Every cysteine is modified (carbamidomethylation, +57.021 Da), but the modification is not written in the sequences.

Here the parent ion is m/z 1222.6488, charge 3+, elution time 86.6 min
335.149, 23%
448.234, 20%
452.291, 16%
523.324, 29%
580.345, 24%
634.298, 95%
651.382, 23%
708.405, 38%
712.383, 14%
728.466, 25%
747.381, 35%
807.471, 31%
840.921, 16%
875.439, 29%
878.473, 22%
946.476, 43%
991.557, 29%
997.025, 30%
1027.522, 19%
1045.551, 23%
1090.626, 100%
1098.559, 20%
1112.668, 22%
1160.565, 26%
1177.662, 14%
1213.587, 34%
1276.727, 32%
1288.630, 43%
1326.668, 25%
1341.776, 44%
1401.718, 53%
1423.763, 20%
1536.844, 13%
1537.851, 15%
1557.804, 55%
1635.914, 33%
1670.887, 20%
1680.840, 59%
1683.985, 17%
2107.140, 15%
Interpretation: [+26.0157]-VVVQAGAGVSASQPDGAYEAVGATIGTAAEALGAQLVLK
How sure: 0.40
Peak assignments: {"452.291": "b4", "523.324": "b5", "580.345": "b6", "651.382": "b7", "708.405": "b8", "728.466": "y7", "807.471": "b9", "1112.668": "y11", "1341.776": "y14"}

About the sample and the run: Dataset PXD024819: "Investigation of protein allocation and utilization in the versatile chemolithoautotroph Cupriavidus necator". Sampled organism(s): Cupriavidus necator H16. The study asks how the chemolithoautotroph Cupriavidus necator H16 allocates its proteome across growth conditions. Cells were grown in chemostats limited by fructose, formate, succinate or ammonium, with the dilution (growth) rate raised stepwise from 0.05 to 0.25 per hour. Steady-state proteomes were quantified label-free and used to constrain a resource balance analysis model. Sample details: strain: H16 (DSM 428); genome: GCA_000009285.2; material: whole cells; setting: chemostat steady state; medium: minimal medium, ammonium limitation (fructose carbon source); dilution rate: 0.20 per hour. Enzyme used for proteolysis: trypsin. Tandem mass spectra were obtained on Q Exactive HF by means of HCD fragmentation.